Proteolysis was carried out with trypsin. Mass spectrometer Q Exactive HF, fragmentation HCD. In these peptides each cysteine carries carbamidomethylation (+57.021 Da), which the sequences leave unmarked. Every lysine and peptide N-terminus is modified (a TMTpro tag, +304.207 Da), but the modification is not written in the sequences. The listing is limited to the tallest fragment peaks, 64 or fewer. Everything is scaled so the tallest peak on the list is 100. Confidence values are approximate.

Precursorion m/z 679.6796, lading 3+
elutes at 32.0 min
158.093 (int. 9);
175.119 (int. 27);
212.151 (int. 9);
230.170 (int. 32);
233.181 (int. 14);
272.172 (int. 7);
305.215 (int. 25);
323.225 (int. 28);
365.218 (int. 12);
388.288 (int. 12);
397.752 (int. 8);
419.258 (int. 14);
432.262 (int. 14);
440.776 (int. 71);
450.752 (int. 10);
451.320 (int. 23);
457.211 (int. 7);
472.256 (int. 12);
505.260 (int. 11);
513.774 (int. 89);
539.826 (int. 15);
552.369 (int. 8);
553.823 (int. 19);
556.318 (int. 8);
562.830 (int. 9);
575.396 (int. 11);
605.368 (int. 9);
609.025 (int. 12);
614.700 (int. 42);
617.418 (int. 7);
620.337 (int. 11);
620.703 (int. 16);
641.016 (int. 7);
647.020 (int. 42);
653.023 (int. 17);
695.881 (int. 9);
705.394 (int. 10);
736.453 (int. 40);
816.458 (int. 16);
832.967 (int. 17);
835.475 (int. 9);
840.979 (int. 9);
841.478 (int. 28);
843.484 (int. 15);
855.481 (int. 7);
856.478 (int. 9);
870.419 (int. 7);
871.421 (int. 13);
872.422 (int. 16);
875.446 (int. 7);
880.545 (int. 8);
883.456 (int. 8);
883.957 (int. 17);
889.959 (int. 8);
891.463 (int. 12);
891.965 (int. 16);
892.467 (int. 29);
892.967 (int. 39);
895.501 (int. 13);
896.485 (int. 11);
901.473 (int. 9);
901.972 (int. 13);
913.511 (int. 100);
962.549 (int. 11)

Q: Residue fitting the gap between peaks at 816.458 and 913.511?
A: The gap comes to 97.053. The residue that fits is proline (P), residue mass 97.053.

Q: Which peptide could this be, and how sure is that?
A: NHSGSRT[Phospho]PPVALSSSR - 98%

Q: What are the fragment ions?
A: 158.093 y1-17, 175.119 y1, 305.215 intact tag, 365.218 int PPVA, 419.258 b1, 472.256 b6(2+), 513.774 b7-98(2+), 556.318 b2, 620.337 y6, 647.020 precursor-98(3+), 695.881 b11-98(2+), 816.458 y8, 895.501 y9-18, 896.485 y9-17, 913.511 y9

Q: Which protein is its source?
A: Serine/arginine repetitive matrix protein 2 (Srrm2, Q8BTI8), residues 2050 to 2065.